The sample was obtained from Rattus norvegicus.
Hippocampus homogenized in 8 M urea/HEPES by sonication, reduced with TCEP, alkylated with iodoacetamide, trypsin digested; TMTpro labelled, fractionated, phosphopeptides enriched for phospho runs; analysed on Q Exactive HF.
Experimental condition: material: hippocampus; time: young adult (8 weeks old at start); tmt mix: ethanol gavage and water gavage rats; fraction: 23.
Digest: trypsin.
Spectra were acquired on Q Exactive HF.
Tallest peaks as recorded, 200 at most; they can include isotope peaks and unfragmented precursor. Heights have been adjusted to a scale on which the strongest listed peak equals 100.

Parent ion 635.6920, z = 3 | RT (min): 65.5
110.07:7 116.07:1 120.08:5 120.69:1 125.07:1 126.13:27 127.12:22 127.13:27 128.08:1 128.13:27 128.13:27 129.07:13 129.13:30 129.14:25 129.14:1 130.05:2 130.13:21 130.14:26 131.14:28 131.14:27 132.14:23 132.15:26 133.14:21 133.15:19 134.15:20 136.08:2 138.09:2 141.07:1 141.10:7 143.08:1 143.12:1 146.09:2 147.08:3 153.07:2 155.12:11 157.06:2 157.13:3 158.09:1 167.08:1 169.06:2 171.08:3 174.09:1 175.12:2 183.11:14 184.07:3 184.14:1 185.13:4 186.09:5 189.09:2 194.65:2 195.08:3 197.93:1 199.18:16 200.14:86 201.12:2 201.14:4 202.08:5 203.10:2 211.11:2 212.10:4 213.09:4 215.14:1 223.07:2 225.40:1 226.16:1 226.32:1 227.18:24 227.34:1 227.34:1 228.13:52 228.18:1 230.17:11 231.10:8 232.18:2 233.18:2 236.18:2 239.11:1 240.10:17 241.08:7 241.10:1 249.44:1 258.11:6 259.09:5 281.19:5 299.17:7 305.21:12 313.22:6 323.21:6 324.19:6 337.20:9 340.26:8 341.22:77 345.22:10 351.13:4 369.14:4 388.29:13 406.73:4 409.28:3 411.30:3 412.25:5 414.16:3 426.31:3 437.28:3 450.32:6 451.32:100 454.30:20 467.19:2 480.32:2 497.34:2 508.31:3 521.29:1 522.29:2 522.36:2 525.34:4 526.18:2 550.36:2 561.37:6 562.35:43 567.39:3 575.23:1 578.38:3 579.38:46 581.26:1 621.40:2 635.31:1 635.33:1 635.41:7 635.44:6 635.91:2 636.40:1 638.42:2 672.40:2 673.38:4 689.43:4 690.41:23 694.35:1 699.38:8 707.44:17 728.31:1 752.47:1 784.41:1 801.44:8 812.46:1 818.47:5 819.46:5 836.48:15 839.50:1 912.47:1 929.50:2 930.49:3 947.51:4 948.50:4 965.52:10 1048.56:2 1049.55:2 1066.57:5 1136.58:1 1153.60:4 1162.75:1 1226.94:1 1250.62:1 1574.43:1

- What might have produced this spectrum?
  NLLLLANSTEEQQK(tmtpro)
Match confidence: 0.99

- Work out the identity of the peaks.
  126.13 -> reporter ion | 127.12 -> reporter ion | 127.13 -> reporter ion | 128.13 -> reporter ion | 128.13 -> reporter ion | 129.13 -> reporter ion | 129.14 -> reporter ion | 129.14 -> reporter ion | 130.13 -> reporter ion | 130.14 -> reporter ion | 131.14 -> reporter ion | 131.14 -> reporter ion | 132.14 -> reporter ion | 132.15 -> reporter ion | 133.14 -> reporter ion | 133.15 -> reporter ion | 134.15 -> reporter ion | 157.13 -> internal-LA-CO | 158.09 -> internal-AN-CO | 171.08 -> internal-ST-H2O | 174.09 -> internal-NS-CO | 184.07 -> internal-NS-H2O | 185.13 -> internal-LA | 186.09 -> internal-AN | 189.09 -> internal-ST | 199.18 -> internal-LL-CO | 200.14 -> a(2) | 201.14 -> a(2) isotope | 202.08 -> internal-NS | 203.10 -> internal-TE-CO | 211.11 -> b(2)-NH3 | 213.09 -> internal-TE-H2O | 226.16 -> y(1) 2+ | 227.18 -> internal-LL | 228.13 -> b(2) | 231.10 -> internal-TE | 240.10 -> internal-EQ-H2O | 241.08 -> internal-EE-H2O | 241.10 -> internal-EQ-H2O isotope | 258.11 -> internal-EQ | 259.09 -> internal-EE | 299.17 -> internal-LAN | 305.21 -> cleaved tag | 313.22 -> a(3) | 323.21 -> b(3)-H2O | 324.19 -> b(3)-NH3 | 340.26 -> internal-LLL | 341.22 -> b(3) | 411.30 -> internal-LLLA | 412.25 -> internal-LLAN | 426.31 -> a(4) | 437.28 -> b(4)-NH3 | 451.32 -> y(1) | 454.30 -> b(4) | 522.29 -> y(11) 3+ | 550.36 -> b(5)-NH3 | 561.37 -> y(2)-H2O | 562.35 -> y(2)-NH3 | 567.39 -> b(5) | 579.38 -> y(2) | 621.40 -> b(6)-NH3 | 638.42 -> b(6) | 689.43 -> y(3)-H2O | 690.41 -> y(3)-NH3 | 707.44 -> y(3) | 752.47 -> b(7) | 818.47 -> y(4)-H2O | 819.46 -> y(4)-NH3 | 836.48 -> y(4) | 839.50 -> b(8) | 947.51 -> y(5)-H2O | 948.50 -> y(5)-NH3 | 965.52 -> y(5) | 1048.56 -> y(6)-H2O | 1049.55 -> y(6)-NH3 | 1066.57 -> y(6) | 1136.58 -> y(7)-NH3 | 1153.60 -> y(7) | 1250.62 -> y(8)-NH3